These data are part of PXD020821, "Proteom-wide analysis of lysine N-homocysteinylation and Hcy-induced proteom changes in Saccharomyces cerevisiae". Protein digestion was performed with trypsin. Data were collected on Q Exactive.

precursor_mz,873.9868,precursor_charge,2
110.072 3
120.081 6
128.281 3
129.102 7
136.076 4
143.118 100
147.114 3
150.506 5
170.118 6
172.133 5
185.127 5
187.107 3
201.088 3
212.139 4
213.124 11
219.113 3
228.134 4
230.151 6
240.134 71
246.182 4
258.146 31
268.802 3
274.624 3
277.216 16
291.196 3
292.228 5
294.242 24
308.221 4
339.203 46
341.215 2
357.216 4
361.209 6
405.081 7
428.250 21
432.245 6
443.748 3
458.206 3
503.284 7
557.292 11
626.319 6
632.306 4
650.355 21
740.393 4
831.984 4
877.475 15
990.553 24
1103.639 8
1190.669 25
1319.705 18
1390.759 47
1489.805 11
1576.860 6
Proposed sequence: (+57.02)-LSVAESLLNIFAADVK (probable)
PTMs: carbamidomethylation on the N-terminus; Bonds covered: 14 of 15; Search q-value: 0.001; Neutral mass: 1745.959 Da; Order not shown by the fragments: N9-I10
Fragment ions: F immonium 120.081, y1-H2O 129.102, a1 143.118, y1 147.114, internal-SV 187.107, internal-AE 201.088, internal-FA 219.113, internal-LN 228.134, a2 230.151, b2-H2O 240.134, y2 246.182, b2 258.146, b3-H2O 339.203, b3 357.216, y3 361.209, b4 428.250, y4 432.245, y5 503.284, b5 557.292, b6-H2O 626.319, y6 650.355, y8 877.475, y9 990.553, y10 1103.639, y11 1190.669, y12 1319.705, y13 1390.759, y14 1489.805, y15 1576.860